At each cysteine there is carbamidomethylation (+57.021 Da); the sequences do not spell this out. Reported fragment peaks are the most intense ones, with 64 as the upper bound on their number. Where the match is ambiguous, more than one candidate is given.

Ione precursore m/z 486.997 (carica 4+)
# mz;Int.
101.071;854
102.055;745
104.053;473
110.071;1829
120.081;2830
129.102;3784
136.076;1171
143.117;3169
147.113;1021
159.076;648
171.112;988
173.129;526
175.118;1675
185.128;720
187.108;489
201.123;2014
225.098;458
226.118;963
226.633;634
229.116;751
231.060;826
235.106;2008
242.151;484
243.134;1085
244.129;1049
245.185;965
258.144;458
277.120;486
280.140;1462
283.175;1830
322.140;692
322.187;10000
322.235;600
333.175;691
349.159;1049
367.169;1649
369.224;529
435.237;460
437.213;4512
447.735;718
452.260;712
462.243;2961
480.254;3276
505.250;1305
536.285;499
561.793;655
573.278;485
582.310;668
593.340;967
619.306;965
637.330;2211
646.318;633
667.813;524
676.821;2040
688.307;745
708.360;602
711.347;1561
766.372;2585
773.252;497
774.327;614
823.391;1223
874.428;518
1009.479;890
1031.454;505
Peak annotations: 102.055: E immonium | 110.071: H immonium | 120.081: F immonium | 173.129: int(SL-CO) | 175.118: y1 | 201.123: int(SL) | 225.098: int(HS) | 229.116: int(LD) | 231.060: int(DD) | 244.129: int(DK) | 258.144: int(KE) | 280.140: b3 | 322.187: y2 | 349.159: b4-H2O | 367.169: b4 | 437.213: y3 | 447.735: y7^2 | 452.260: a5 | 462.243: b5-H2O | 480.254: b5 | 505.250: y8^2 | 536.285: y4 | 561.793: y9^2 | 593.340: b6 | 619.306: y10^2 | 637.330: y5 | 646.318: b12-NH3^2 | 667.813: y11-H2O^2 | 676.821: y11^2 | 708.360: b7 | 766.372: y6 | 823.391: b8 | 1009.479: y8
Match: AAHSLLDDLDKETVDFR [0.99]
Mods: none; Elemental formula: C84H133N23O30; Calculated monoisotopic mass: 1943.9589 Da; Backbone bonds with an ion: 14 of 16; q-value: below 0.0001; Observed mass: 1943.959 Da; Order not shown by the fragments: A1-H3

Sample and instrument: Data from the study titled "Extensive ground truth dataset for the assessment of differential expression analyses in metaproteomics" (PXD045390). Digestion of the proteins employed trypsin. Acquisition details: instrument Orbitrap Exploris 480, fragmentation HCD.